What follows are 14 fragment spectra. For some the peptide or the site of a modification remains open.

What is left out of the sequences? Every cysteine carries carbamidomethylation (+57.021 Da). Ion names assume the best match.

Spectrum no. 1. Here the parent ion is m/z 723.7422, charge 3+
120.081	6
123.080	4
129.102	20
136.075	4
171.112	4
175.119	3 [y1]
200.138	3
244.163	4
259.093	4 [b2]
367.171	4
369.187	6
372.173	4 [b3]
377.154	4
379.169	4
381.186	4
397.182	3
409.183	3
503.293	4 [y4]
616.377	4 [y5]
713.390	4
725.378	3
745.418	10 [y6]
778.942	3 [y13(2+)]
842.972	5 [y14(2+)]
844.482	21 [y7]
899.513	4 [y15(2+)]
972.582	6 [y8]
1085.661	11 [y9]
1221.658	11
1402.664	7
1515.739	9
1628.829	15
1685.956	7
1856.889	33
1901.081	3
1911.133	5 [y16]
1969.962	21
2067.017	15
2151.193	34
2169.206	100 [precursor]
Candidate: EELLKQLDDLKVELSQLR
P(correct): 99%

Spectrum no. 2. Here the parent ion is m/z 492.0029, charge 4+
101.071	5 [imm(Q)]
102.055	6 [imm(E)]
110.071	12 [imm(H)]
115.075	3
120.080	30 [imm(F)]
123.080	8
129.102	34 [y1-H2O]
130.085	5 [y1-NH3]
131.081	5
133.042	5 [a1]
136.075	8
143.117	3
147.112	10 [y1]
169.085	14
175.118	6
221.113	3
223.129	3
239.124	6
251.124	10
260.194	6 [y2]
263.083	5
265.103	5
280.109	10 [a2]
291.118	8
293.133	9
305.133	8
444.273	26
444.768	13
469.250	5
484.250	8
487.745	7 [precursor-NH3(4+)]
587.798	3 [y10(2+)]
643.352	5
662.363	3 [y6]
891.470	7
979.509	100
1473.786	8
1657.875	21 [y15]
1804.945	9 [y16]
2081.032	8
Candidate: CFGGLQKVFEHSSVELK
P(correct): 90%

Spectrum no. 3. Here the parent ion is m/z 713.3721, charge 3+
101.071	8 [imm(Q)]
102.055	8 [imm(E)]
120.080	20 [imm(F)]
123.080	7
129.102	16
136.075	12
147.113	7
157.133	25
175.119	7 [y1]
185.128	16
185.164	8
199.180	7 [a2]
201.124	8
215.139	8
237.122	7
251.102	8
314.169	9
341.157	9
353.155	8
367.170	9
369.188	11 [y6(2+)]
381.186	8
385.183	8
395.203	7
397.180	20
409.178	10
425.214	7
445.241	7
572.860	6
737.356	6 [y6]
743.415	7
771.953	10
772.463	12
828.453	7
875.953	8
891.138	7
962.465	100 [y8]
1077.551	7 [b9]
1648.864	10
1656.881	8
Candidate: IIM[+15.9949]ELFSNIVPQTAENFR
P(correct): 60%

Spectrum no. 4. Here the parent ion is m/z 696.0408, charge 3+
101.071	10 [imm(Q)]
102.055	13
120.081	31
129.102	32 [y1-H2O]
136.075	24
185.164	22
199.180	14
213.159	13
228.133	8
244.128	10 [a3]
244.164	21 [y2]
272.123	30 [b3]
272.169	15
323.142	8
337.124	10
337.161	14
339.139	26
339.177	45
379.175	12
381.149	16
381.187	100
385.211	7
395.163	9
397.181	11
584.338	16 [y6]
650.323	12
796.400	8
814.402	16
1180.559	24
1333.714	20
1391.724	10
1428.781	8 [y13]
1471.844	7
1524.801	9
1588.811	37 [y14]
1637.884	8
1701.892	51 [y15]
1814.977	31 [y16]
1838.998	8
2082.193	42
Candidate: DGVILCTLM[+15.9949]NKLQPGSVPK
P(correct): 90%

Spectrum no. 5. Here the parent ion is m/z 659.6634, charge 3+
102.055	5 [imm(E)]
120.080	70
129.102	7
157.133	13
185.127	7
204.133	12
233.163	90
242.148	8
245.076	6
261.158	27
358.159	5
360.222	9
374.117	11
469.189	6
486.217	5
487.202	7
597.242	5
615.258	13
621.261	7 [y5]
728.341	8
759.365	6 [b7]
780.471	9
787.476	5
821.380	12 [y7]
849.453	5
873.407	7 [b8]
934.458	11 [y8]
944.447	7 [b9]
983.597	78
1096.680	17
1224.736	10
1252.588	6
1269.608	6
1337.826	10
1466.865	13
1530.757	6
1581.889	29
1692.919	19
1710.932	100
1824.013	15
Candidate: QM[+15.9949]AEIAVNAVLTVADMER
P(correct): 90%

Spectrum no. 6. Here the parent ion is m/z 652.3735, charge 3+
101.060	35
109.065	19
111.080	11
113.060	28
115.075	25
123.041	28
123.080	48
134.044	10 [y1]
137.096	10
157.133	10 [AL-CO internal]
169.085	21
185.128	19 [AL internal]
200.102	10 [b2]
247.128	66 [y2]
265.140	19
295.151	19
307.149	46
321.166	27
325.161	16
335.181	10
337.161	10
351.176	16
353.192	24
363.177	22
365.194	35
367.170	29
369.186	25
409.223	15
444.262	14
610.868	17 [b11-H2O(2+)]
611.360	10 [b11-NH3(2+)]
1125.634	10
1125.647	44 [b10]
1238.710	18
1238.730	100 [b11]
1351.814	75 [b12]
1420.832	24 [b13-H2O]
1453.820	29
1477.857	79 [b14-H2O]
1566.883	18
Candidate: QAVITKELIEIISGAAALD
P(correct): 90%

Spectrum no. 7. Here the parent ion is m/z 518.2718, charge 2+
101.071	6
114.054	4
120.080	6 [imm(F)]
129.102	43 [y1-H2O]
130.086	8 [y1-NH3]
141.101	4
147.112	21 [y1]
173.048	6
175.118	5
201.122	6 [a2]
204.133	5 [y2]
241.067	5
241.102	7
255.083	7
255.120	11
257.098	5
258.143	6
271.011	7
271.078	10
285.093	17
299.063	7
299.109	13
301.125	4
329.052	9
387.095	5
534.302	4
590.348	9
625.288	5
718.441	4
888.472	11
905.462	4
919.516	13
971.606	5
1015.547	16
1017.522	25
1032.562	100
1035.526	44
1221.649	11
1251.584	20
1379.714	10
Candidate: EVYRHFGK
P(correct): 90%

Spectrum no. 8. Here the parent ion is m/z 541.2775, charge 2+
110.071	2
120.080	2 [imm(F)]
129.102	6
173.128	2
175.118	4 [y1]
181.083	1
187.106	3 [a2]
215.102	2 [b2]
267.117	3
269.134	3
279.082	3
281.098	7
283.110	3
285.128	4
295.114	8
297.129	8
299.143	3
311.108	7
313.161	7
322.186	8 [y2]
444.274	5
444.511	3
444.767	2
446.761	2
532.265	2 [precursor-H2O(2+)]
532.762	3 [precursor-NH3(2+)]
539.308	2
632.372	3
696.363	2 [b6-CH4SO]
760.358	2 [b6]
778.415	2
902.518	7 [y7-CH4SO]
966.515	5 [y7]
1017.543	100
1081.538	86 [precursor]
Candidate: DVIM[+15.9949]REFR
P(correct): 90%

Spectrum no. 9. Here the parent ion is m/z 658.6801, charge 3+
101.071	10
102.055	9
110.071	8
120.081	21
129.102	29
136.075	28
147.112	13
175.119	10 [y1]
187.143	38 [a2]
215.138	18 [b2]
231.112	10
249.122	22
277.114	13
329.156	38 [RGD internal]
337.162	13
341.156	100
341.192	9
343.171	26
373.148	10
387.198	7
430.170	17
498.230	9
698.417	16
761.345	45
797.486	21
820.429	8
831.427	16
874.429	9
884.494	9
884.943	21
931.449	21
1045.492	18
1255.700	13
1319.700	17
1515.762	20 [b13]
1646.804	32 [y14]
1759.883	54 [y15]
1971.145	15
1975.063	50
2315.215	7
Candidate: TIIMNDCIIRGDLANVR
P(correct): 90%

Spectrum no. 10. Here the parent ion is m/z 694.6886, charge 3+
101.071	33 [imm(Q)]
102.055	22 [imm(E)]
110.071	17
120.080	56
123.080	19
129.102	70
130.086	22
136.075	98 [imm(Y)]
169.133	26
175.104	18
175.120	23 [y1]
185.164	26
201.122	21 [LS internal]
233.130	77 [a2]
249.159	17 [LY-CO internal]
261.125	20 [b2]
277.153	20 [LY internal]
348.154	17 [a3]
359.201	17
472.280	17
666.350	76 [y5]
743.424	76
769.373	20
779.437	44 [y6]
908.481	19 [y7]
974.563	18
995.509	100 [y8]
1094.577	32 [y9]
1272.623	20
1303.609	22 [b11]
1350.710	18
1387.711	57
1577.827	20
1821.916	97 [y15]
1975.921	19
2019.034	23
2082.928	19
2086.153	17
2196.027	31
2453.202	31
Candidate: M[+15.9949]IDELNKQVSELSQLYR
P(correct): 90%

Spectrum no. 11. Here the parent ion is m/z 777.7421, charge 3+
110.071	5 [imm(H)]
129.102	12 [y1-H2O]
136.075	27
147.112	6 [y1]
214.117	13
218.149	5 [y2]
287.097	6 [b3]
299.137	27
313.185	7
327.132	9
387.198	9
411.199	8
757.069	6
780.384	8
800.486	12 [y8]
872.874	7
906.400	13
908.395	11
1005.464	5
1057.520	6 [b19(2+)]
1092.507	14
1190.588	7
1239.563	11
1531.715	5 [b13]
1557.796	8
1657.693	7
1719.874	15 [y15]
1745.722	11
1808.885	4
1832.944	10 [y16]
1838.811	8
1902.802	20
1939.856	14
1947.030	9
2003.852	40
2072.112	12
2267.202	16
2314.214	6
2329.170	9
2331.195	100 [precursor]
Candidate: DGNVLLHEM[+15.9949]QIQHPTASLIAK
P(correct): 70%
Could also be: DGNVLLHEM[+15.9949]QIQHPTASIIAK - 15%
Leucine and isoleucine cannot be told apart here.

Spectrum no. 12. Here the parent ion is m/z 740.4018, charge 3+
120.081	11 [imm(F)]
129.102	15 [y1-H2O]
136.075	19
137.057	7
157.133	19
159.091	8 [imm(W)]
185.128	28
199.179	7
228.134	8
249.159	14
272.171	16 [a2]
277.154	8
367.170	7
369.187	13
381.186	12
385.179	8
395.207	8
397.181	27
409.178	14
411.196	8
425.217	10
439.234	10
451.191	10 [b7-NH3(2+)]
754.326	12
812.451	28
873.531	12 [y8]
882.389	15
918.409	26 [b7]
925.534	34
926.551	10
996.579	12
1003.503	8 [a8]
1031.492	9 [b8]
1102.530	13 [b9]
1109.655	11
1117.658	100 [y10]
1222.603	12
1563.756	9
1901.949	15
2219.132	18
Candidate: WLKSCENLAPFSTALQLLK
P(correct): 60%

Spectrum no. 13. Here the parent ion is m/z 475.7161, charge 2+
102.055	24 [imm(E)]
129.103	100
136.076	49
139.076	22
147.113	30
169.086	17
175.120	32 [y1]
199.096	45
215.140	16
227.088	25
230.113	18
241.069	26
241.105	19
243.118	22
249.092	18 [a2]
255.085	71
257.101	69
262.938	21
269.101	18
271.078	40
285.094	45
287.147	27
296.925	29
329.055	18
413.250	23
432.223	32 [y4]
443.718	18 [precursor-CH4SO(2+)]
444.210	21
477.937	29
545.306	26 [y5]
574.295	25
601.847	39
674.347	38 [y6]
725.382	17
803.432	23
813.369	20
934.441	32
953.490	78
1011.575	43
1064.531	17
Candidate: M[+15.9949]EELEAGR
P(correct): 90%

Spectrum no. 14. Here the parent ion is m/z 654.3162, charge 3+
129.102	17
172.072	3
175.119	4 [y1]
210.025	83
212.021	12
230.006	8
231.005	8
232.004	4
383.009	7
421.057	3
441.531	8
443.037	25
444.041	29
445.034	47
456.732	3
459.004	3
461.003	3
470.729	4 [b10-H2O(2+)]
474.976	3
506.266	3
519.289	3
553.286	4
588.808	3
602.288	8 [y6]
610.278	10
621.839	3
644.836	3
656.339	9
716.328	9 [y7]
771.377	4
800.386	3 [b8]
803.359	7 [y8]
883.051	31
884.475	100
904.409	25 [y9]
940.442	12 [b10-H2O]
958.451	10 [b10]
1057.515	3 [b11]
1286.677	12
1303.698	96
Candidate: KGTENGVNGTVTSNGADSPR
P(correct): 90%

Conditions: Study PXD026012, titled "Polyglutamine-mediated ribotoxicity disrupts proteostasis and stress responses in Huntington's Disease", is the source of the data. The study's record names Homo sapiens and Mus musculus. Polysome or detergent-resistant aggregate proteins precipitated with methanol-chloroform, reduced, alkylated and trypsin digested in urea. Peptides were separated by nanoLC on a C18 EASY-Spray column and analysed by data-dependent MS/MS on a Q Exactive Plus or Orbitrap Elite. Proteins were digested with trypsin. These are deconvoluted peaks, so an ion of higher charge, the precursor included, can appear at its 1+ m/z.